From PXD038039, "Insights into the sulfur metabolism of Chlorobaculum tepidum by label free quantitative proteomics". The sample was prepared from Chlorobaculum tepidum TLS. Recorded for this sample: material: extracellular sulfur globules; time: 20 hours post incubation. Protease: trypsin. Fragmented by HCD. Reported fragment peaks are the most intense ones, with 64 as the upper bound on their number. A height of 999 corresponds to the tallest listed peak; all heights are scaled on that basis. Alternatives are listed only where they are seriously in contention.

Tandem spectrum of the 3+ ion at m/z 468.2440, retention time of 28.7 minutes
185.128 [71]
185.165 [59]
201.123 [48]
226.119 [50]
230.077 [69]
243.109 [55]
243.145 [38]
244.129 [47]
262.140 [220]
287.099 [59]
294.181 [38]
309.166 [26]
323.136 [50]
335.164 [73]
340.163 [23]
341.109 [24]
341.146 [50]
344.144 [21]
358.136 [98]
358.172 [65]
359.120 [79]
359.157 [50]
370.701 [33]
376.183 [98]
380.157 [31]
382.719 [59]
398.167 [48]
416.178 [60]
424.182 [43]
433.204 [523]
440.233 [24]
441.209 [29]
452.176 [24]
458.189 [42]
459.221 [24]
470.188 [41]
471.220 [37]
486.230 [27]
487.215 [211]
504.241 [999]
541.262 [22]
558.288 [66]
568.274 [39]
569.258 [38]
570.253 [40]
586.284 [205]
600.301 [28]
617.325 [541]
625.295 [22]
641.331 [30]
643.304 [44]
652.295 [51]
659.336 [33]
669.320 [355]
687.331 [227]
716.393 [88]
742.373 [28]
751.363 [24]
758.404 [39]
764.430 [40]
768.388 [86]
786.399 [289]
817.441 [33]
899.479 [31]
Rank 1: KNDEVTVIAGNDK [high, 99%]
Monoisotopic mass: 1401.7100 Da
Mass error: +0.1 ppm
Explained intensity: 87%
Cleavages seen: 10 of 12
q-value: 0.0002
Protein match: Large ribosomal subunit protein uL24 (rplX, Q8KAI3)
Position in protein: 14-26
Organism: Chlorobaculum tepidum
Precursor neutral mass: 1401.710 Da
Matched peaks: 185.128 (int(IA)), 201.123 (int(VT)), 226.119 (b(2)-NH3), 230.077 (int(ND)), 243.109 (int(AGN)), 243.145 (b(2)), 244.129 (y(2)-H2O), 262.140 (y(2)), 287.099 (int(GND)), 309.166 (y(6)++), 335.164 (b(6)-H2O++), 340.163 (b(3)-H2O), 341.109 (int(NDE-H2O)), 341.146 (b(3)-NH3), 344.144 (int(DEV)), 358.136 (int(AGND)), 358.172 (b(3)), 359.120 (int(NDE)), 359.157 (y(3)-NH3), 376.183 (y(3)), 416.178 (y(4)-NH3), 433.204 (y(4)), 458.189 (int(NDEV)), 459.221 (a(4)), 470.188 (b(4)-NH3), 486.230 (y(5)-H2O), 487.215 (b(4)), 504.241 (y(5)), 558.288 (a(5)), 568.274 (b(5)-H2O), 569.258 (b(5)-NH3), 586.284 (b(5)), 600.301 (y(6)-NH3), 617.325 (y(6)), 659.336 (a(6)), 669.320 (b(6)-H2O), 687.331 (b(6)), 716.393 (y(7)), 758.404 (a(7)), 768.388 (b(7)-H2O), 786.399 (b(7)), 817.441 (y(8)), 899.479 (b(8))